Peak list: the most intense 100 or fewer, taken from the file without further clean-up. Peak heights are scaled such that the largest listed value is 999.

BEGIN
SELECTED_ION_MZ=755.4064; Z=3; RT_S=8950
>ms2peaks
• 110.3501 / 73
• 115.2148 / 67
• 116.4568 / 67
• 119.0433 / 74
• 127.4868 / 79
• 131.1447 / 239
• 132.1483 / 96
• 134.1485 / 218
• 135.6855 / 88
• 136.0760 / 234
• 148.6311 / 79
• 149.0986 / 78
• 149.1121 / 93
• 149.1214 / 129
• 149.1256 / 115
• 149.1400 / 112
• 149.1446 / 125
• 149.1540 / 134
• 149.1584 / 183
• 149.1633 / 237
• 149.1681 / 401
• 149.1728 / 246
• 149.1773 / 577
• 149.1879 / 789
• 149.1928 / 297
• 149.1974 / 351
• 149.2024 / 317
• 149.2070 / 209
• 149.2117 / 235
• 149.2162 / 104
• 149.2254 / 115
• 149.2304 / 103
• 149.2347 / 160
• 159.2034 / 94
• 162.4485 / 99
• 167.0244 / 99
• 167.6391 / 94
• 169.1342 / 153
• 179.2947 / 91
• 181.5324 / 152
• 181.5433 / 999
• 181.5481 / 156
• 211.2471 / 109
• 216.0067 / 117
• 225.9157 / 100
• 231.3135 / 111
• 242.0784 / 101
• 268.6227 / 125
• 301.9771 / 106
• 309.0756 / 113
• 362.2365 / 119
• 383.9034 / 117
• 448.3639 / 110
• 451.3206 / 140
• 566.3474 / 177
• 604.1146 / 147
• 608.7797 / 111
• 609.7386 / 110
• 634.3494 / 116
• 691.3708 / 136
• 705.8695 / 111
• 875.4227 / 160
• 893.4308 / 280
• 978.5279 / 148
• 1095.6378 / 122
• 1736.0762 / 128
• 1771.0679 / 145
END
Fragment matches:
* 451.3206 = y1 +K(tmtpro)
* 566.3474 = y2 +D
* 1095.6378 = y7
* 362.2365 = b1 +(tmtpro)-G
* 634.3494 = b4 +SGQ
* 691.3708 = b5 +G
* 893.4308 = b7 +DS
* 875.4227 = b7-H2O
* 136.0760 = imm(Y)
* 131.1447 = reporter
* 132.1483 = reporter
* 134.1485 = reporter
First choice: (tmtpro)-GSGQGDSLYPVGYLDK(tmtpro) - high
Modified residues: a TMTpro tag on the N-terminus and a TMTpro tag on K16 | Elemental formula: C89[13C]14H160N20[15N]4O32 | Monoisotopic mass: 2263.1982 Da | Source protein: ER membrane protein complex subunit 4 (Emc4, Q9CZX9) | Residues: 35-50 | Organism: Mus musculus | Neutral mass: 2263.197 Da

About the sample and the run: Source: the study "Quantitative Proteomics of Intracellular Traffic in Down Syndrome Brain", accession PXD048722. Species of origin: Mus musculus. Sample details: strain: Ts65Dn x B6C3F1 offspring; material: cerebral cortex synaptic fraction; extract: Triton-insoluble synaptic fraction. Digested with trypsin. Spectra were acquired on Orbitrap Fusion.